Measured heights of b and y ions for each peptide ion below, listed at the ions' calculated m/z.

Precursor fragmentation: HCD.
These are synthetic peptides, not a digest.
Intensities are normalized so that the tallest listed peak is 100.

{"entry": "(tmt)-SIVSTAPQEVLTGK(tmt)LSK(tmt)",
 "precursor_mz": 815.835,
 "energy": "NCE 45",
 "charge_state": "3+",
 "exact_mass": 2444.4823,
 "mz_values": [317.202,376.276,430.286,463.308,467.328,495.839,529.355,546.363,576.392,602.905,616.387,652.439,716.961,717.434,780.990,788.472,829.516,933.650,990.671,1013.583,1091.719,1142.625,1204.803,1241.694,1303.871,1432.914,1658.025],
 "intensity_values": [100,25,90,32,2,6,62,7,23,5,52,3,2,52,1,60,8,6,16,4,17,6,11,2,4,2,3],
 "annotation": ["b1","y1","b2","y2","y4++","y5++","b3","y6++","y3","y7++","b4","y8++","y9++","b5","y10++","b6","y11++","y4","y5","b8","y6","b9","y7","b10","y8","y9","y11"]}

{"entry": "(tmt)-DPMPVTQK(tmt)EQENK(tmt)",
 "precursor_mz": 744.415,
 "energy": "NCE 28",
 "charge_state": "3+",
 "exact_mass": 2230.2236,
 "mz_values": [345.197,376.276,490.319,573.290,678.391,681.393,731.917,742.913,747.420,829.978,871.463,944.024],
 "intensity_values": [100,15,15,15,15,8,15,23,15,31,8,85],
 "annotation": ["b1","y1","y2","b3","b8++","y7++","y8++","b9++","y4","y10++","b11++","y12++"]}

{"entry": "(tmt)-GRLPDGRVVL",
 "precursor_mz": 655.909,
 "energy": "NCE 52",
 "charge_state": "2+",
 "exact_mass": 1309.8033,
 "mz_values": [132.102,231.170,287.192,330.239,384.732,443.293,491.293,543.361,755.441,768.457,825.478],
 "intensity_values": [25,70,41,18,66,80,20,100,18,41,45],
 "annotation": ["y1","y2","b1","y3","b5++","b2","b7++","y5","y7","b5","b6"]}

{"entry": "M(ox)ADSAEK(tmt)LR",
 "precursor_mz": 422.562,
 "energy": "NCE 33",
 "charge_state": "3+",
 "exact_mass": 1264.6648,
 "mz_values": [175.119,219.080,288.203,323.234,334.107,387.755,423.274,466.790,524.303,559.822],
 "intensity_values": [20,7,4,20,2,35,32,100,98,60],
 "annotation": ["y1","b2","y2","y3++","b3","y4++","y5++","y6++","y7++","y8++"]}

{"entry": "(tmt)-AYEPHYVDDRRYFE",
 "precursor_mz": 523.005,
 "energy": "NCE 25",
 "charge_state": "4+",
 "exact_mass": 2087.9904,
 "mz_values": [385.701,414.216,443.214,464.271,467.218,495.748,499.569,545.282,550.262,593.313,602.795,631.794,660.309,690.366,700.323,748.849],
 "intensity_values": [15,11,100,2,3,5,49,4,2,33,66,17,6,1,6,4],
 "annotation": ["y5++","b5++","y6++","b2","y10+++","b6++","y11+++","b7++","y8++","b3","b8++","y9++","b9++","b4","y10++","y11++"]}

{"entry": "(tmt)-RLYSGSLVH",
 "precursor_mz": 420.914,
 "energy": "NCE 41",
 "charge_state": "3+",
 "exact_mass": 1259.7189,
 "mz_values": [156.077,193.639,250.181,255.145,375.229,386.271,403.740,447.256,499.355,662.419,749.451,806.472,893.504,1006.588],
 "intensity_values": [100,5,1,5,4,6,9,14,2,2,2,10,15,1],
 "annotation": ["y1","b1++","b2++","y2","b4++","b1","b5++","b6++","b2","b3","b4","b5","b6","b7"]}

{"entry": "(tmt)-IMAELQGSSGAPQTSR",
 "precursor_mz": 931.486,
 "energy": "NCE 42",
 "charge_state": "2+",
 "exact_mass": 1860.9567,
 "mz_values": [175.119,262.151,343.254,363.199,474.231,474.295,545.332,588.310,659.347,674.374,716.369,787.459,803.401,890.433,915.517,947.454,972.539,1075.513,1188.597,1274.661,1317.639,1388.676,1519.717],
 "intensity_values": [47,9,100,7,5,55,44,25,7,68,11,23,5,5,10,16,5,7,9,4,4,6,6],
 "annotation": ["y1","y2","b1","y3","y10++","b2","b3","y5","y6","b4","y7","b5","y8","y9","b6","y10","b7","y11","y12","b11","y13","y14","y15"]}

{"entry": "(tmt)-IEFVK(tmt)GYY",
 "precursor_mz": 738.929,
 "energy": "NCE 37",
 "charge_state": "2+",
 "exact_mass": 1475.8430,
 "mz_values": [182.081,343.254,472.297,538.349,566.860,619.365,648.392,718.434,759.424,858.492,1005.561,1134.603],
 "intensity_values": [4,65,100,48,43,96,52,82,88,43,55,78],
 "annotation": ["y1","b1","b2","b5++","b6++","b3","b7++","b4","y4","y5","y6","y7"]}

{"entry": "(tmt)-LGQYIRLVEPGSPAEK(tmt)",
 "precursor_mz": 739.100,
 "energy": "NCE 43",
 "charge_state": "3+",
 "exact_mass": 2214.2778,
 "mz_values": [253.163,337.208,343.254,376.276,380.724,400.276,457.761,480.795,505.318,528.334,537.337,576.355,586.871,651.393,673.408,691.398,699.919,728.430,760.440,762.951,771.946,804.482,817.462,820.472,844.483,855.991,914.514,920.512,937.023,960.583,1043.557,1142.625,1172.735,1255.710,1301.778],
 "intensity_values": [15,15,30,100,1,12,2,29,29,34,6,19,6,19,45,38,2,7,10,3,4,11,11,2,2,2,33,3,6,3,4,2,2,2,6],
 "annotation": ["y2++","y4++","b1","y1","y5++","b2","y7++","b6++","y2","b3","b7++","y3","b8++","b9++","y4","b4","b10++","b11++","y5","y12++","b12++","b5","y6","b13++","y13++","b14++","y7","b15++","y15++","b6","y8","y9","b8","y10","b9"]}

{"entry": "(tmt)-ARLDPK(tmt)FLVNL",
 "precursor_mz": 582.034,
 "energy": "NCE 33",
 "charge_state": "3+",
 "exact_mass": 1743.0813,
 "mz_values": [132.102,229.158,246.145,343.213,570.369,643.903,644.397,685.419,700.445,749.979,807.001,1059.676],
 "intensity_values": [2,1,4,100,2,2,1,4,8,6,3,15],
 "annotation": ["y1","b2++","y2","b4++","b6++","b7++","y9++","b4","b8++","b9++","b10++","y7"]}

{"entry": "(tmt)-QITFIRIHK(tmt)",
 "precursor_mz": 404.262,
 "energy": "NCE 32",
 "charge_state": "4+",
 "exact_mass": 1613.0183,
 "mz_values": [120.081,257.171,313.713,348.229,358.229,376.276,391.764,448.306,471.313,494.811,513.335,521.840,551.353,572.361,626.419,628.906],
 "intensity_values": [12,4,2,4,82,16,9,40,31,7,14,100,2,56,6,2],
 "annotation": ["F immonium","y2++","y3++","y6+++","b1","y1","y4++","y5++","b2","b6++","y2","y6++","b7++","b3","y3","y8++"]}

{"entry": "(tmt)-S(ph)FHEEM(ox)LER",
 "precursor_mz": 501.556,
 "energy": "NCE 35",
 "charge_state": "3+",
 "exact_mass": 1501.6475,
 "mz_values": [175.119,282.644,304.162,341.152,397.169,405.673,417.246,470.194,480.216,543.712,553.750,564.281,600.254,681.296,693.324,822.366],
 "intensity_values": [41,2,13,50,14,30,21,23,100,13,3,11,2,8,14,17],
 "annotation": ["y1","y4++","y2","b3++","b1","b4++","y3","b5++","y7++","b6++","y8++","y4","b7++","b3","y5","y6"]}

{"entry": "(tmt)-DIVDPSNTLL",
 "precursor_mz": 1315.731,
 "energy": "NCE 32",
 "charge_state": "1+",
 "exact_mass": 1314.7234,
 "mz_values": [345.197,458.281,557.350,644.361,672.377,759.388,769.429,856.461,970.504,1071.552,1184.636],
 "intensity_values": [14,14,13,2,100,1,2,5,7,10,8],
 "annotation": ["b1","b2","b3","y6","b4","y7","b5","b6","b7","b8","b9"]}

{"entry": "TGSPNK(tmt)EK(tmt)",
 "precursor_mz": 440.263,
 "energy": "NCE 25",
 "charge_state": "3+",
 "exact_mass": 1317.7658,
 "mz_values": [159.076,246.108,376.276,407.735,431.792,488.813,505.318,537.340,580.856,609.366],
 "intensity_values": [17,12,10,2,18,23,16,100,15,13],
 "annotation": ["b2","b3","y1","b6++","y3++","y4++","y2","y5++","y6++","y7++"]}